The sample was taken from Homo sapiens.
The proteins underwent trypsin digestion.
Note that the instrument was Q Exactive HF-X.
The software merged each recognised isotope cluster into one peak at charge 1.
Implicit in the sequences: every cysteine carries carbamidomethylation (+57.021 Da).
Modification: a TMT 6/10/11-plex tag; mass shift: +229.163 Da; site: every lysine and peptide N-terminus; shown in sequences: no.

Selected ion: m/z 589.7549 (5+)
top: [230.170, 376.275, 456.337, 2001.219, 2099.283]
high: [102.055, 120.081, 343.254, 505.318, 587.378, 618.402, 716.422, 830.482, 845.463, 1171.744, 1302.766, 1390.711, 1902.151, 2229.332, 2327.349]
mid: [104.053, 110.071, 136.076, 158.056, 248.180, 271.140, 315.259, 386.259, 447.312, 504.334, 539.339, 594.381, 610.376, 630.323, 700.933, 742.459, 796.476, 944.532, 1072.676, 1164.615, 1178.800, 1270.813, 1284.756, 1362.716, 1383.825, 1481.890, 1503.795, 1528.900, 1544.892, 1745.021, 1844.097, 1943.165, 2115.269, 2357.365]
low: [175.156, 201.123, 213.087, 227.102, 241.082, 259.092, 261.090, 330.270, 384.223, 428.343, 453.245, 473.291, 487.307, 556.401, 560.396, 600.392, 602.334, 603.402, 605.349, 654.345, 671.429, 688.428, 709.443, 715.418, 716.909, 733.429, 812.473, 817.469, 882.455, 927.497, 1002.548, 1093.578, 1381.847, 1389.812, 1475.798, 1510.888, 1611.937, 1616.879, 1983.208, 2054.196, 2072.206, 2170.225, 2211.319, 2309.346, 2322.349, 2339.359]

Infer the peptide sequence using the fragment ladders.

The precursor m/z of 589.7549 at charge 5+ translates to a neutral mass of 2943.738 Da.

Here is the y series, read from the C-terminus and starting from water plus a proton (19.018):
y1 376.275: +357.257 = K(+229.16)
y2 505.318: +129.043 = E
y3 618.402: +113.084 = L/I
y4 733.429: +115.027 = D
y5 830.482: +97.053 = P
y7 1302.766: +472.284 = a gap that fits D + K(+229.16) (order open)
y9 1544.892: +242.126 = a gap that fits E + L/I (order open)
y10 1902.151: +357.259 = K(+229.16)
y11 2001.219: +99.068 = V
y13 2229.332: +228.113 = a gap that fits D + L/I, or E + V, or M + P (order open)
Remaining mass between the last y ion and MH+: 715.41 = residues not identified by this step

b series | from N-terminus | start H+ (1.007):
b1 343.254: +342.247 = L/I with the terminal +229.16
b2 456.337: +113.083 = L/I
b3 587.378: +131.041 = M
b4 716.422: +129.044 = E
b5 845.463: +129.041 = E
b6 944.532: +99.069 = V
b(n) 2115.269: +1170.737 = residues not identified by this step
b(n) 2327.349: +212.080 = a gap that fits D + P (order open)
(MH+ - H2O) less the final b ion: 599.39 = residues not identified by this step

From these steps alone: LLMEEVVK[242.126 Da][472.284 Da]PDLEK. Mass does not tell L from I, so L stands for either.

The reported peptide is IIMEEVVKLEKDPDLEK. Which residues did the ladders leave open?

LE weighs 242.127, for the gap of 242.126.
K[TMT6plex]D weighs 472.285, for the gap of 472.284.
The whole peptide comes to 2943.738 Da, against 2943.738 measured.

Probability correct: 99%
Fragment matches:
y11 2001.219
b2 456.337
tag ion 230.170
y1 376.275
b4 716.422
b5 845.463
b3 587.378
y10 1902.151
y5 830.482
b1 343.254
b14 2327.349
y2 505.318
y3 618.402
immonium E 102.055
y13 2229.332
y7 1302.766
y9 1544.892
b12 2115.269
immonium M 104.053
b8++ 700.933
b8-NH3 1383.825
a1 315.259
b6 944.532
y7-H2O 1284.756
y13-H2O 2211.319
internal-KD 473.291
a4 688.428
a5 817.469
y4 733.429
y2-H2O 487.307
y4-H2O 715.418
internal-VVK 556.401
internal-DP 213.087
internal-EE 259.092
a2 428.343
y5-H2O 812.473
internal-EKD 602.334
b11-NH3 1983.208
b14-H2O 2309.346
internal-ME 261.090
internal-EE-H2O 241.082
y3-H2O 600.392
y6-H2O 927.497